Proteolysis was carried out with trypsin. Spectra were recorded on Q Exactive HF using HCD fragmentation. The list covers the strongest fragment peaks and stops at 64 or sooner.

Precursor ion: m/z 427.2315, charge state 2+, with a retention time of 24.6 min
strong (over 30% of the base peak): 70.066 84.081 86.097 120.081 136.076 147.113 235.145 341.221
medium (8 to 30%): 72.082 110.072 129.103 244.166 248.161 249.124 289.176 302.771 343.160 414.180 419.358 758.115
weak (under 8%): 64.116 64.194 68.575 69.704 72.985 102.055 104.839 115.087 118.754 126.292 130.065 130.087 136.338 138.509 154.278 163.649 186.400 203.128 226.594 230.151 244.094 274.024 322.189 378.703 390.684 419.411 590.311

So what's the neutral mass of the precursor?
That works out to 852.448 Da: (m/z − 1.00728) × 2.

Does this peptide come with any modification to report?
No, none.

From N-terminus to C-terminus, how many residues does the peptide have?
Residues: 7.

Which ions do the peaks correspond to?
147.113 = y1 +K; 244.166 = y2 +P; 341.221 = y3 +P; 289.176 = y5(2+) +HV; 414.180 = b3 +FEH; 129.103 = y1-18; 130.087 = y1-17; 249.124 = a2; 70.066 = imm(P); 72.082 = imm(V); 84.081 = imm(K-17); 102.055 = imm(E); 110.072 = imm(H); 120.081 = imm(F)

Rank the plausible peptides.
FEHVPPK
Assignment confidence: 95%

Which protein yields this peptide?
long-chain-fatty-acid--CoA ligase (Acsl, A0A0B4KFE4), residues 281 to 287; the same sequence is also encoded elsewhere (other genes: 2).

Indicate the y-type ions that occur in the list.
y1, y2, y3 and y5.